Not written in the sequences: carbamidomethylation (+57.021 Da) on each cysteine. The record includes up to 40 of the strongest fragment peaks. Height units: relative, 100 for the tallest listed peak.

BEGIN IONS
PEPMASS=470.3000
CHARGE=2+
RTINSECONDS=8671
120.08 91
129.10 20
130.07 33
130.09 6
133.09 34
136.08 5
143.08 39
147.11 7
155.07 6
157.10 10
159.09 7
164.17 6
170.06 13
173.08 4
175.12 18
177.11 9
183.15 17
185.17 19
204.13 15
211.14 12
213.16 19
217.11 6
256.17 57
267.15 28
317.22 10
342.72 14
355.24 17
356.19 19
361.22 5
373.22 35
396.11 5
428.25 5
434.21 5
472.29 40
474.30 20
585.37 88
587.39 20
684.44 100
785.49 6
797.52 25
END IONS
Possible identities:
1. (carb)-VLVLVPTR | 90%
Modifications: carbamylation on the N-terminus
Elemental formula: C43H78N12O11
Calculated monoisotopic mass: 938.5913 Da
Matched intensity: 55%
Backbone bonds with an ion: 6 of 7
Protein match: Probable ATP-dependent RNA helicase DDX27 (DDX27, Q96GQ7)
Protein positions: 261-268
Neutral mass: 938.585 Da
Marked peaks: b1 143.08 | y1 175.12 | int(LV-CO) 185.17 | int(LV) 213.16 | b2 256.17 | y6^2+ 342.72 | b3 355.24 | y3-NH3 356.19 | y3 373.22 | y4 472.29 | y5 585.37 | y6 684.44 | y7 797.52

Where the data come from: Species: Homo sapiens. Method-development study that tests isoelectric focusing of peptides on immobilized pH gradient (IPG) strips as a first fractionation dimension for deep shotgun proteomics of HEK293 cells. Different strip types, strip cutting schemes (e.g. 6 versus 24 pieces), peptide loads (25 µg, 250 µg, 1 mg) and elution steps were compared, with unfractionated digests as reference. Conditions of this sample: run type: fraction series; strain: HEK293; material: cells; dose: 250 µg peptide; fraction: 04. Cleaved with trypsin. The peptide ions were fragmented by HCD.